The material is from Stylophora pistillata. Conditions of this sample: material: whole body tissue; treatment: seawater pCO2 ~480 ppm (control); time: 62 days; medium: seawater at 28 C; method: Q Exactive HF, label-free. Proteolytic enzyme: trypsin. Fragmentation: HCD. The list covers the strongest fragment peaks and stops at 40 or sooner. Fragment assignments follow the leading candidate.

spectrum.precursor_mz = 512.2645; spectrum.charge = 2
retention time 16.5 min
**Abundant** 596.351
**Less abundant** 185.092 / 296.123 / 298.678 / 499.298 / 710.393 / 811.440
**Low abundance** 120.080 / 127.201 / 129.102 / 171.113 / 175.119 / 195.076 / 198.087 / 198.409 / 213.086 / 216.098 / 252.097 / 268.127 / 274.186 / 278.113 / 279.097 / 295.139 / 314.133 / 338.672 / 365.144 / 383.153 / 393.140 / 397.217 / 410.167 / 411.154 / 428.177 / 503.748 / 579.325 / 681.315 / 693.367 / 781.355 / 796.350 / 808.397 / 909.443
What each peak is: 175.12 y1+; 499.30 y4+; 596.35 y5+; 298.68 y5++; 710.39 y6+; 811.44 y7+; 213.09 b2+; 314.13 b3+; 428.18 b4+; 579.33 y5-NH3+; 693.37 y6-NH3+; 397.22 y7-H2O++; 195.08 b2-H2O+; 296.12 b3-H2O+; 410.17 b4-H2O+; 411.15 b4-NH3+; 185.09 a2+; 503.75 p-NH3++; 198.09 int. TN-H2O; 216.10 int. TN
Sequence: DPTNPPNLR
Assignment confidence: very high
Theoretical neutral mass: 1022.5145 Da
Precursor mass error: -0.1 ppm
Matched intensity: 83%
Bond coverage: 5 of 8
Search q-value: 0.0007
Protein match: Carbonic anhydrase (CA15, A0A1B0YD48)
Taxon: Stylophora pistillata